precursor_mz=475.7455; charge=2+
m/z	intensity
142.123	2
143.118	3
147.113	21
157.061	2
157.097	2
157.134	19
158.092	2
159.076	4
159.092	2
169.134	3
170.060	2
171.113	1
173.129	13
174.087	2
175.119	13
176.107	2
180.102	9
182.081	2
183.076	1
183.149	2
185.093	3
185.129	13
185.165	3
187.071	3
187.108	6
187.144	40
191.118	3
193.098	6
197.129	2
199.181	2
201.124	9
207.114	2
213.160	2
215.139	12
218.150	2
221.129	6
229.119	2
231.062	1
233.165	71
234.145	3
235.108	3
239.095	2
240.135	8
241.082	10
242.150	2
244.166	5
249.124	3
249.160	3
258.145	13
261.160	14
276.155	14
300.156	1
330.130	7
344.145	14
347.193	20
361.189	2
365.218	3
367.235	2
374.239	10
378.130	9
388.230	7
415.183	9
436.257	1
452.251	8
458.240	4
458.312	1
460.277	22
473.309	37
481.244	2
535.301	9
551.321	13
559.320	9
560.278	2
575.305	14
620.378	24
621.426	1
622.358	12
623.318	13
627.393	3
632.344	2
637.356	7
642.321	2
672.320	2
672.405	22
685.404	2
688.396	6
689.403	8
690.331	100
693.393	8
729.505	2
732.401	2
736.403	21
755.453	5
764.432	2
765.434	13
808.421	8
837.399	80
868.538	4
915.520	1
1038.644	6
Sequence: LFDDLAEK
How sure: very strong
PTMs: none; Monoisotopic mass: 949.4757 Da; Precursor mass error: +0.8 ppm; Share of listed intensity explained: 43%; Bonds covered: 7 of 7; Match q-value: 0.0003; Protein match: Proteasome activator complex subunit 4 (Psme4, Q5SSW2); Protein's organism: Mus musculus
Fragment annotation: 147.113 [y1], 233.165 [a2], 258.145 [y2-H2O], 261.160 [b2], 276.155 [y2], 300.156 [internal DLA], 344.145 [internal DDL], 347.193 [y3], 378.130 [internal FDD], 415.183 [internal DDLA], 460.277 [y4], 575.305 [y5], 672.320 [y6-H2O], 690.331 [y6], 837.399 [y7]

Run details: Origin (species): Mus musculus. Experimental condition: material: RNA pull-down eluate from differentiated neuronal cell lysate; extract: desthiobiotinylated RNA affinity purification. Cleavage enzyme: trypsin. The mass spectrometer used for acquisition was Q Exactive HF. These are deconvoluted peaks, so an ion of higher charge, the precursor included, can appear at its 1+ m/z.